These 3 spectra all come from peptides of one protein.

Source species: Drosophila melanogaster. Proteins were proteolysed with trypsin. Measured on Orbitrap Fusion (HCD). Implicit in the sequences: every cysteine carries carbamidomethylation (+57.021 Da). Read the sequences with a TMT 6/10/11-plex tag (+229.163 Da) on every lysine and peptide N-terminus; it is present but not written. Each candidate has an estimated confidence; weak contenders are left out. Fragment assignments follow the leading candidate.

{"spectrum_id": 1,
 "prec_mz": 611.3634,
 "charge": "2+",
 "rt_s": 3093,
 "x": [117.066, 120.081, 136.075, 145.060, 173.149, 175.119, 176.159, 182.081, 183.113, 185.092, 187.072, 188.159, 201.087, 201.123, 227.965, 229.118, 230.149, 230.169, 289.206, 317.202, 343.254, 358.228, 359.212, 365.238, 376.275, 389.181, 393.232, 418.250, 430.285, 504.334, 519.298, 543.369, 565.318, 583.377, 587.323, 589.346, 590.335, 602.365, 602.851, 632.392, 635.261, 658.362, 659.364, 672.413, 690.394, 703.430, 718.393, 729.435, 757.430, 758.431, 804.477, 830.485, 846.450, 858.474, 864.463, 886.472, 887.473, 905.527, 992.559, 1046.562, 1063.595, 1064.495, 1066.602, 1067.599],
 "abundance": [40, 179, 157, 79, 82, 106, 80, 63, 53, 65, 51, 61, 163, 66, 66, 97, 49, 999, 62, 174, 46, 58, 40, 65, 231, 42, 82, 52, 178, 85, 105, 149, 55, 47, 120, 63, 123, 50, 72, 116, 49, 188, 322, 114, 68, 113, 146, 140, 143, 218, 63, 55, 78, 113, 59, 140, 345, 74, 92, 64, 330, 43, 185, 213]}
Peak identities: cleaved tag = 230.169 | a1 = 289.206 | b1 = 317.202 | y1 = 376.275 | b2 = 418.250 | y2 = 504.334 | b3 = 519.298 | b4 = 590.335 | prec-NH3++ = 602.851 | y3 = 632.392 | a5 = 690.394 | y4 = 703.430 | b5 = 718.393 | y5 = 804.477 | b6 = 846.450 | y6 = 905.527
First choice: STTAQQK (99%)

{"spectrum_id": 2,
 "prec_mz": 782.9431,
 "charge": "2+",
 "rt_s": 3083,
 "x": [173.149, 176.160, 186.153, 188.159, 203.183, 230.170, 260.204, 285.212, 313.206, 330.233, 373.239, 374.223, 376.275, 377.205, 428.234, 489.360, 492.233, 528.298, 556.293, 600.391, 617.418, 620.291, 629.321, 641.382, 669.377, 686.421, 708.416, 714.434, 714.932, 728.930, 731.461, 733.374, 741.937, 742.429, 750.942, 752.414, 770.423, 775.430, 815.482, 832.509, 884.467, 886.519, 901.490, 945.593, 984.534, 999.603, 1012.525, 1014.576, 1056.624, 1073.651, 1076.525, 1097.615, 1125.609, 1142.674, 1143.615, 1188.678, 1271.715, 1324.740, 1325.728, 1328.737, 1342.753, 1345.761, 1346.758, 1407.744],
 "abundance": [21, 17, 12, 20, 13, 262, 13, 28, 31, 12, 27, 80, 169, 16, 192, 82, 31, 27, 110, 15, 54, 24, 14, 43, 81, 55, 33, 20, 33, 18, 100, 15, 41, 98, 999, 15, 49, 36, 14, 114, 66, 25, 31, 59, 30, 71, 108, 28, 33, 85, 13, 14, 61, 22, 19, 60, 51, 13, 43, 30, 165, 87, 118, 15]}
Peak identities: cleaved tag = 230.170 | y1 = 376.275 | b1 = 377.205 | b2-CH4SO = 428.234 | y2 = 489.360 | b2 = 492.233 | b3-CH4SO = 556.293 | y3-NH3 = 600.391 | y3 = 617.418 | b3 = 620.291 | b4-CH4SO = 669.377 | y4-NH3 = 714.434 | y4 = 731.461 | b4 = 733.374 | prec-CH4SO++ = 750.942 | b5-CH4SO = 770.423 | y5-NH3 = 815.482 | y5 = 832.509 | b6-CH4SO = 884.467 | y6 = 945.593 | b7-CH4SO = 1012.525 | y7-NH3 = 1056.624 | y7 = 1073.651 | b7 = 1076.525 | b8-CH4SO = 1125.609 | y8 = 1188.678
First choice: M[Oxidation]DQLTNQLK (99%)

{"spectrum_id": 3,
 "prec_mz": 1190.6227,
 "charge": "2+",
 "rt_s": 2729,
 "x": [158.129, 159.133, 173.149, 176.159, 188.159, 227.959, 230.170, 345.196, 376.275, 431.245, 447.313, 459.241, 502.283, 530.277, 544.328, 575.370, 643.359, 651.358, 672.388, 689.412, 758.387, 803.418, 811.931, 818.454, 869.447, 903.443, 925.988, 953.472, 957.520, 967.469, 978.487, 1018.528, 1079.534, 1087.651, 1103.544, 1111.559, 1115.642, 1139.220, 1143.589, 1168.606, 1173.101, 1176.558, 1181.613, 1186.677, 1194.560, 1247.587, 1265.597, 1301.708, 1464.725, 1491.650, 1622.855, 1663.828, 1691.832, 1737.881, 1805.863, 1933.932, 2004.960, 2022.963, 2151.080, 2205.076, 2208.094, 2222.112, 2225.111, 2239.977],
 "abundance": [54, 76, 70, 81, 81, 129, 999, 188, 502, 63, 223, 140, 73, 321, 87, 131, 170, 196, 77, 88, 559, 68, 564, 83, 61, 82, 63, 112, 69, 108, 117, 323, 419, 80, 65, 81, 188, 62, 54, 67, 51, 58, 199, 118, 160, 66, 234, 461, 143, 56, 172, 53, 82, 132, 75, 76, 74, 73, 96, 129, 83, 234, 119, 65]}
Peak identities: cleaved tag = 230.170 | b1 = 345.196 | y1 = 376.275 | a2 = 431.245 | y2 = 447.313 | b2 = 459.241 | a3 = 502.283 | b3 = 530.277 | internal DKA = 544.328 | y3 = 575.370 | b4 = 643.359 | b8++ = 651.358 | y4-NH3 = 672.388 | y4 = 689.412 | b5 = 758.387 | y10-NH3++ = 803.418 | y10++ = 811.931 | y5 = 818.454 | y11++ = 869.447 | b12++ = 903.443 | y12++ = 925.988 | b13++ = 967.469 | y6 = 978.487 | y14++ = 1018.528 | y7 = 1079.534 | a6 = 1087.651 | b6 = 1115.642 | y8-H2O = 1176.558 | prec-H2O++ = 1181.613 | b7 = 1186.677 | y8 = 1194.560 | y9-H2O = 1247.587 | y9 = 1265.597 | b8 = 1301.708 | y10 = 1622.855 | a11 = 1663.828 | b11 = 1691.832 | y11 = 1737.881 | b12 = 1805.863 | b13 = 1933.932 | b14 = 2004.960
First choice: DNAIDKADTCENQAK (99%)

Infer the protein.
Tropomyosin-2 (Tm2, P09491).

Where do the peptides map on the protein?
DNAIDKADTCENQAK (16-30), STTAQQK (106-112), MDQLTNQLK (141-149).

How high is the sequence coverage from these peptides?
31 of its 284 residues (11%).